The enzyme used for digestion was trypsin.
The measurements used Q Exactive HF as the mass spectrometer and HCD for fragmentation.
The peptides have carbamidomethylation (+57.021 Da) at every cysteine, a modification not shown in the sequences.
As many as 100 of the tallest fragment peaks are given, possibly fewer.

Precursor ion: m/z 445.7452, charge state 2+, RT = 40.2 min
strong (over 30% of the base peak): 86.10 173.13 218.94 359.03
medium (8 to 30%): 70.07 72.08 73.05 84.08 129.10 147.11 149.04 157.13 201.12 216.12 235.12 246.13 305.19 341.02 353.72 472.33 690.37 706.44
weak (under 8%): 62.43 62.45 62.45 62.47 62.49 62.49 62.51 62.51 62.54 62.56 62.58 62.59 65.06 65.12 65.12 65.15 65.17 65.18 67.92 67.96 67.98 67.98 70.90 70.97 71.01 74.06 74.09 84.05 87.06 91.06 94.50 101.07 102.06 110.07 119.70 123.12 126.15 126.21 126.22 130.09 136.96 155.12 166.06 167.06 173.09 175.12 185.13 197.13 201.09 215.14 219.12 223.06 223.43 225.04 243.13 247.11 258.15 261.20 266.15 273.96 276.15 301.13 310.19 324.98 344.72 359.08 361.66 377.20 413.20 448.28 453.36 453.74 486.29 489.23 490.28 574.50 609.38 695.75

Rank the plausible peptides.
1. SLAELTEK	near certain

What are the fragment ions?
173.13	a2
86.10	Imm-L/I
129.10	y1-H2O
201.12	b2
690.37	y6
147.11	y1
84.08	Imm-K-NH3
74.06	Imm-T
130.09	y1-NH3
258.15	y2-H2O
276.15	y2
84.05	Imm-E-H2O
377.20	y3
490.28	y4
102.06	Imm-E

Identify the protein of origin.
Glycine cleavage system P protein (Gldc, Q9VH09), residues 60 to 67.

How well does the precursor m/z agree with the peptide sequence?
The error is +0.2 ppm relative to the theoretical m/z of 445.7451.

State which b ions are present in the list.
b2.

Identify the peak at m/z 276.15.
The m/z 276.15 peak is y2, meaning the last 2 residues (EK), charge 1+.